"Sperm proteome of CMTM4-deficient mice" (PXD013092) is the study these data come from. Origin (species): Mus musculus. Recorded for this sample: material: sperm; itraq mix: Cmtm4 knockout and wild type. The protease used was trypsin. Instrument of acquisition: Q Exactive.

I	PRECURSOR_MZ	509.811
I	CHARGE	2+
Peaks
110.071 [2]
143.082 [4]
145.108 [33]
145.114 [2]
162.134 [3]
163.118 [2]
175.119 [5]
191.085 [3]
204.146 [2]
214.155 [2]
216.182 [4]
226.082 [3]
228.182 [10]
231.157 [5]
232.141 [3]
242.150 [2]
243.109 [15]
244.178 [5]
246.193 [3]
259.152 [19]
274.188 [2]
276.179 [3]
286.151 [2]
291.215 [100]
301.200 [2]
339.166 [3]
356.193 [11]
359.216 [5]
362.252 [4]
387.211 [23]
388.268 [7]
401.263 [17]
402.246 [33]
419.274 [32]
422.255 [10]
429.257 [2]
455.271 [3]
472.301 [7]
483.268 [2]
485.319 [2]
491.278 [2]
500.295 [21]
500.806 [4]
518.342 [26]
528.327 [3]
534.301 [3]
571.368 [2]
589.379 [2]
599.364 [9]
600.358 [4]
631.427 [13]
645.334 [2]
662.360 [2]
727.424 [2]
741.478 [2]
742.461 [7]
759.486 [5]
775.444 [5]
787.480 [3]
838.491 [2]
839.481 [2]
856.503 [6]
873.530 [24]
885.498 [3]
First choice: [iTRAQ4plex]-SPTNLAK[iTRAQ4plex], probability 0.75; else another sequence or form, probability 0.25
Measured neutral mass: 1017.607 Da
Peak labels: 145.108 = tag ion, 204.146 = a(1)+, 232.141 = b(1)+, 274.188 = y(1)-NH3+, 291.215 = y(1)+, 301.200 = a(2)+, 362.252 = y(2)+, 402.246 = a(3)+, 500.806 = precursor-H2O++, 571.368 = y(4)-H2O+, 589.379 = y(4)+, 787.480 = y(6)+